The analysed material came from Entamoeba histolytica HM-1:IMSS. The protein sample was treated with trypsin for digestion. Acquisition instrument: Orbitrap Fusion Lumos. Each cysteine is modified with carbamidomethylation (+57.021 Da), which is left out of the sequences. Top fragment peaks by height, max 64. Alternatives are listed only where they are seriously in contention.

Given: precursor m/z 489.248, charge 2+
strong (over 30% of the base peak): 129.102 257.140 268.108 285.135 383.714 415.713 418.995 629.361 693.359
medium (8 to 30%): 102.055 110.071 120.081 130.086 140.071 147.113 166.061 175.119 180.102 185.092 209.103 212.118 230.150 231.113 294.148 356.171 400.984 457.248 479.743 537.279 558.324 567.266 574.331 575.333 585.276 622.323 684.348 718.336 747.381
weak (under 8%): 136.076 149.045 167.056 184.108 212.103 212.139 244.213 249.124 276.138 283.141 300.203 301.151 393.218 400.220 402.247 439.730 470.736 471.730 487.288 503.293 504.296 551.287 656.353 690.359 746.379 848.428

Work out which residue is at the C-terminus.
That is lysine (K).

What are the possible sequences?
FHAASAVM(+15.99)K
Match confidence: 99%
Alternatives: n/a

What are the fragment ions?
mz,ion
110.071,immonium H
120.081,immonium F
129.102,y1-H2O
130.086,y1-NH3
147.113,y1
230.150,y2-CH4SO
257.140,a2
276.138,y2-H2O
285.135,b2
294.148,y2
301.151,internal-AASA
356.171,b3
383.714,y8-CH4SO 2+
393.218,y3
415.713,y8 2+
457.248,precursor-CH4SO 2+
487.288,y5-CH4SO
551.287,y5
558.324,y6-CH4SO
567.266,b6-H2O
585.276,b6
622.323,y6
629.361,y7-CH4SO
656.353,a7
684.348,b7
693.359,y7
Looks chimeric with: QTGDATNLR (2+, m/z 488.25): y1 175.119, y3 402.247, y4 503.293, y5 574.331, y7 746.379